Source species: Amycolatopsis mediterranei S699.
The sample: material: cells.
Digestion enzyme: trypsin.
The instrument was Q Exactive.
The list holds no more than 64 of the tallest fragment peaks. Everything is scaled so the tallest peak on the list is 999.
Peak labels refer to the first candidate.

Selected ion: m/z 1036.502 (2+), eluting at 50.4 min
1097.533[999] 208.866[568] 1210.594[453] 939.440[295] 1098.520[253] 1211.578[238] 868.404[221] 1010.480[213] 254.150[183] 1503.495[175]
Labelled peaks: 868.40 y7 | 939.44 y8 +A | 1010.48 y9 +A | 1097.53 y10 +S | 1210.59 y11 +L | 254.15 b3-18
Top candidate: ASLTTDSWLSAASFQETTR, 0.90
Mods: none; Chemical formula: C89H138N24O33; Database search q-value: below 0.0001; Protein match: DNA-directed RNA polymerase subunit beta' (rpoC, A0A9R0U633); Protein positions: 1198-1216; Protein's organism: Amycolatopsis mediterranei; Observed mass: 2070.989 Da; Order not fixed by the main ion series: A1-W8, S13-R19